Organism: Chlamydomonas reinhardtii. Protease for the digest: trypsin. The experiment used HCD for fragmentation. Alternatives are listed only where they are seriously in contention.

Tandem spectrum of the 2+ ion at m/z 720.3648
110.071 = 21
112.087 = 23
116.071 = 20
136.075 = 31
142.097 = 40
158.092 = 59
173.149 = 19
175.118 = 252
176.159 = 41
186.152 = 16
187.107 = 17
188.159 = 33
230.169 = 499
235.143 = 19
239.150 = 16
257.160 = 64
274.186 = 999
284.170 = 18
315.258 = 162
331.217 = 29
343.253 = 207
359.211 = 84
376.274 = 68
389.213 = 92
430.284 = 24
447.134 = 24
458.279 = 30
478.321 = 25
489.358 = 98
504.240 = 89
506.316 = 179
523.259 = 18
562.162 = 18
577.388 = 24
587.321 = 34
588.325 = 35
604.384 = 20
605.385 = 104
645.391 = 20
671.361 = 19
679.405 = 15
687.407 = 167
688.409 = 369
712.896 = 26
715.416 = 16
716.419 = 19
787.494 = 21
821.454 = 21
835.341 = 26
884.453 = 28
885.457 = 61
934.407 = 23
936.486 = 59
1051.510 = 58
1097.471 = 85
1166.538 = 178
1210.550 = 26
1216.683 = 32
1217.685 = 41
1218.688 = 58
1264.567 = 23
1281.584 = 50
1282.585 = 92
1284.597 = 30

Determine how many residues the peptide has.
10 residues.

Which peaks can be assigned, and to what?
112.09: imm R-NH3 | 136.08: imm Y | 158.09: y1-NH3 | 175.12: y1 | 230.17: tag ion | 257.16: y2-NH3 | 274.19: y2 | 315.26: a1 | 343.25: b1 | 389.21: y3 | 447.13: int. DTDD | 478.32: a2 | 504.24: y4 | 506.32: b2 | 577.39: a3 | 605.39: b3 | 821.45: b5 | 835.34: y7 | 934.41: y8 | 936.49: b6 | 1051.51: b7 | 1097.47: y9 | 1166.54: b8

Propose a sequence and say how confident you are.
(tmt)-IYVDTDDDVR (very strong, 99%)

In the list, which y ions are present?
y1, y2, y3, y4, y7, y8 and y9.